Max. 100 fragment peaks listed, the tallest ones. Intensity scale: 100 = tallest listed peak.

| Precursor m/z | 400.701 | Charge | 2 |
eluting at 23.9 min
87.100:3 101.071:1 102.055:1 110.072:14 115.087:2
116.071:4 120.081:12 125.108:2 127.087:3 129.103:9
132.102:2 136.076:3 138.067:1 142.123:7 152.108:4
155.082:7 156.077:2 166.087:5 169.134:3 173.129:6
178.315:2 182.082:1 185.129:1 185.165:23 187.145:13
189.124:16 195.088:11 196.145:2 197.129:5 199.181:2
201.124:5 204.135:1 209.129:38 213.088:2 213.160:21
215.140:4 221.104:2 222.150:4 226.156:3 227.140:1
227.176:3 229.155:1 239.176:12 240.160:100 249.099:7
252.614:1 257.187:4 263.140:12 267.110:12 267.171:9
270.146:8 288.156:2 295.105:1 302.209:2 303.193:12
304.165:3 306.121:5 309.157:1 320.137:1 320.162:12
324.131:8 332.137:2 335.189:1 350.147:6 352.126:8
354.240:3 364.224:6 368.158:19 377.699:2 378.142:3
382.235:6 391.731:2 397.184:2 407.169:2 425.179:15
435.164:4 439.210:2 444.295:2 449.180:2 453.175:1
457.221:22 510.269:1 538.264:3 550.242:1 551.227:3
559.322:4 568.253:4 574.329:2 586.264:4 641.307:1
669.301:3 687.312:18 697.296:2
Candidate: LTEHGPF
Match probability: 0.99
Modifications: none
Chemical formula: C37H53N9O11
Calculated monoisotopic mass: 799.3865 Da
Backbone bonds with an ion: 6 of 6
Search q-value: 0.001
Taxon: Homo sapiens
Peak annotations: E immonium at 102.055 | H immonium at 110.072 | F immonium at 120.081 | y1 at 166.087 | a2 at 187.145 | b2-H2O at 197.129 | b2 at 215.140 | y2 at 263.140 | internal-EHG-H2O at 306.121 | b6-H2O++ at 309.157 | y3 at 320.162 | internal-EHG at 324.131 | internal-TEH-H2O at 350.147 | internal-TEH at 368.158 | internal-TEHG at 425.179 | y4-H2O at 439.210 | y4 at 457.221 | a5 at 510.269 | b5 at 538.264 | y5-H2O at 568.253 | y5 at 586.264 | y6-H2O at 669.301 | y6 at 687.312

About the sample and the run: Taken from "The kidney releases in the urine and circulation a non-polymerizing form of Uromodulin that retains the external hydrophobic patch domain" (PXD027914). Material from Homo sapiens was analysed. The sample: method: Orbitrap Fusion Lumos, chymotrypsin digest, EThcD. Cleaved with chymotrypsin. Note that fragmentation was by HCD.